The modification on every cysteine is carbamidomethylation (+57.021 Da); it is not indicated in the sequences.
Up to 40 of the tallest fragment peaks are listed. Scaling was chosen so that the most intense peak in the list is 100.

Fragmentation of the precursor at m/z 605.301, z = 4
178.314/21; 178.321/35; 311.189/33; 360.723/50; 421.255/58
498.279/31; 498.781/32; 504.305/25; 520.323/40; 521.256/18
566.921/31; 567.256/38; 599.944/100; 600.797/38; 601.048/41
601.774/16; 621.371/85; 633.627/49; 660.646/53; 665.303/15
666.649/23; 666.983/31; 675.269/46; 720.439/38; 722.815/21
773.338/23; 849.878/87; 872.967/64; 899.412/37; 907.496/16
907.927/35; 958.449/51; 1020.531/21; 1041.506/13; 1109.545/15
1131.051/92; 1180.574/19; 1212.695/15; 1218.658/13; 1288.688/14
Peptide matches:
1) MCATGHRPICQDTGIVTVFVR, 0.99
Modified residues: only the fixed ones | Elemental formula: C102H168N32O30S3 | Theoretical neutral mass: 2417.1766 Da | Bond coverage: 12 of 20 | Precursor neutral mass: 2417.175 Da | Residues whose order the peaks leave open: M1-A3, T4-H6, R7-I9, G14-I15, F19-V20
Ion assignments: 599.944 -> b16+++ | 1131.051 -> c20++ | 849.878 -> b15++ | 621.371 -> y5 | 872.967 -> z15++ | 421.255 -> y3 | 958.449 -> c17++ | 360.723 -> y6++ | 633.627 -> b17+++ | 675.269 -> c6 | 601.048 -> precursor-NH3++++ | 520.323 -> y4 | 567.256 -> b15+++ M+1 | 720.439 -> y6 | 600.797 -> precursor-H2O++++ | 899.412 -> b16++ | 907.927 -> c16++ | 311.189 -> y5++ | 666.983 -> b18+++ M+1 | 566.921 -> b15+++ | 504.305 -> z4 | 666.649 -> b18+++ | 773.338 -> c13++ | 722.815 -> c12++ | 1020.531 -> z18++ | 521.256 -> c9++ | 665.303 -> c11++ | 1041.506 -> c9 | 1218.658 -> z11

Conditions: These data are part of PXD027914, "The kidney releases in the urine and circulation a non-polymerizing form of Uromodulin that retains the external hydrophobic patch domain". Experimental condition: organism: Homo sapiens; method: Orbitrap Fusion Lumos, trypsin digest, EThcD. Digestion: trypsin. Peptide fragmentation: EThcD.